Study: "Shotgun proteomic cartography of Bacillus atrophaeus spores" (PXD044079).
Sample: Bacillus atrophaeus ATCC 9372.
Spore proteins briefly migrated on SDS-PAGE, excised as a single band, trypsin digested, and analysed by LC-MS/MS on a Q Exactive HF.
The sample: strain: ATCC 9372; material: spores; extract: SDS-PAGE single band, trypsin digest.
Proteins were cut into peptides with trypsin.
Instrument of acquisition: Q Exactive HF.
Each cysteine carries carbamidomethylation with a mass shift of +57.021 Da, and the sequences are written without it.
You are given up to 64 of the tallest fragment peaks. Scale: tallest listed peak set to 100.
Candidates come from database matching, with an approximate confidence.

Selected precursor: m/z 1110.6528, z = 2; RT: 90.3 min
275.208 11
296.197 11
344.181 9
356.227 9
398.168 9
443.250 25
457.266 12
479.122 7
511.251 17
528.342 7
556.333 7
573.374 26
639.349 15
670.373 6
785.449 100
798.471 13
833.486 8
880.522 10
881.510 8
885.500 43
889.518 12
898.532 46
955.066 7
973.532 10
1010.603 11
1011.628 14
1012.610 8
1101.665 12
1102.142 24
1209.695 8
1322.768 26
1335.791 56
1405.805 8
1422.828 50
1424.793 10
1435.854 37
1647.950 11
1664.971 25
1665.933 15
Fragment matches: y7 at 785.449, y12 at 1335.791, y13 at 1422.828, y8 at 898.532, b9 at 885.500, b14 at 1435.854, y5 at 573.374, b13 at 1322.768, y16 at 1664.971, b4 at 443.250, parent-NH3 2+ at 1102.142, int PDANL at 511.251, int PDANLK at 639.349, y9 at 1011.628, b8 at 798.471, parent-H2O 2+ at 1101.665, y17 2+ at 889.518, int TLEL at 457.266, b3-H2O at 296.197, y19 2+ at 1010.603, b16 at 1647.950, y2 at 275.208, y8-H2O at 880.522, b19 2+ at 973.532, int PDAN at 398.168, int NLK at 356.227, int TLE at 344.181, b12 at 1209.695, y13-NH3 at 1405.805, y8-NH3 at 881.510, b5 at 556.333, a5 at 528.342, b7 at 670.373
Suggested sequence: VTLELGGKSPNIILPDANLKK (99%)
PTMs: none
Chemical formula: C100H174N26O30
Intensity explained: 93%
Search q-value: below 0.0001
Neutral mass: 2219.291 Da